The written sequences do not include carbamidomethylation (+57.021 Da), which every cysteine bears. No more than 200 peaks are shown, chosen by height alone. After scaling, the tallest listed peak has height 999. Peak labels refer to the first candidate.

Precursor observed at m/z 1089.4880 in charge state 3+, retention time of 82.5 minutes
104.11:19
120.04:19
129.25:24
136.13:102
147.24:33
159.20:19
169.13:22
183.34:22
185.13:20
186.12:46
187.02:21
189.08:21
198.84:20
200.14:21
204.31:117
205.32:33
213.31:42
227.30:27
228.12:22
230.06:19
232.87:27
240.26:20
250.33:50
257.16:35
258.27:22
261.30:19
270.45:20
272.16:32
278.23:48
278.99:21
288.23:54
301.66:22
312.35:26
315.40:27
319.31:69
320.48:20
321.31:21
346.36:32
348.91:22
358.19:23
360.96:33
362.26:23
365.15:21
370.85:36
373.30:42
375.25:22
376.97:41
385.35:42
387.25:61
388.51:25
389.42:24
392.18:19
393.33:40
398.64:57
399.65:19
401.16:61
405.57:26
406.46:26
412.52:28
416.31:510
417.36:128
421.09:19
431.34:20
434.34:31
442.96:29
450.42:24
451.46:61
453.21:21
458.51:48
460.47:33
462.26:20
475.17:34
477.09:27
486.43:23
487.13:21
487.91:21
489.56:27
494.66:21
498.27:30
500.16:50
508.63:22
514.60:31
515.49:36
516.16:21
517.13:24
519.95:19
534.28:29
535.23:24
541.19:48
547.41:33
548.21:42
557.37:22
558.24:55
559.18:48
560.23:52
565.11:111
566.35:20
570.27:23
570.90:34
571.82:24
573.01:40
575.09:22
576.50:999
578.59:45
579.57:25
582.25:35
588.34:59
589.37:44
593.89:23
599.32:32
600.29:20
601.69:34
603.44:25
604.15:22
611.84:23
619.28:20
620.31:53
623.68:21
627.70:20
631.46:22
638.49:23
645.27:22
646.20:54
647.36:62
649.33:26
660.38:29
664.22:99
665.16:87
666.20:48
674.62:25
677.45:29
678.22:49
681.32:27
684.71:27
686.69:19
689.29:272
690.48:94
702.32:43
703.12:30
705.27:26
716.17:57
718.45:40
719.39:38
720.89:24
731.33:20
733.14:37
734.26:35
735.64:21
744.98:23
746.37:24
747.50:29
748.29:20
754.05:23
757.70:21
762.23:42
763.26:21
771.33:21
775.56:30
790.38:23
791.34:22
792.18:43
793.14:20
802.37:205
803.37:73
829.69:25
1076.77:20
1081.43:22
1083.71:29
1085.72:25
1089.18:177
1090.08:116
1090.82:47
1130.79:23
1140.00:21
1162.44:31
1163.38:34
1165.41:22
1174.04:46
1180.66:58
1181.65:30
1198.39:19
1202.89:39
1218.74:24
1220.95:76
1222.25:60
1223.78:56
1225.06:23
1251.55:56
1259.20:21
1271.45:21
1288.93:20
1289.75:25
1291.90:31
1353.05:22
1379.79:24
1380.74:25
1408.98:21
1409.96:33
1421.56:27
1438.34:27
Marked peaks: Imm-M at 104.11, Imm-Y at 136.13, y1 at 147.24, y2 at 204.31, b2 at 278.23, y3 at 319.31, b3 at 393.33, y4 at 416.31, y4 13C at 417.36, b5 at 565.11, y5 at 576.50, b6 at 664.22, b10 at 1081.43, b11 at 1180.66, b11 13C at 1181.65, b12 at 1251.55
Suggested sequence: NYDGDVQSDSVAQGYGSLGMM[Oxidation]TSVLVCPDGK (moderate, 75%) / NYDGDVQSDSVAQGYGSLGM[Oxidation]MTSVLVCPDGK (very weak, 25%)
Organism: Homo sapiens | Measured neutral mass: 3265.442 Da

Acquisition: Species listed for the study: Homo sapiens and Mus musculus. Sample conditions: genotype: Abca4-/-Rdh8-/- double knockout; material: retina. The digesting enzyme was trypsin. Instrument = Orbitrap Fusion Lumos; fragmentation = HCD. MS2 resolution: low (0.5 m/z tolerance).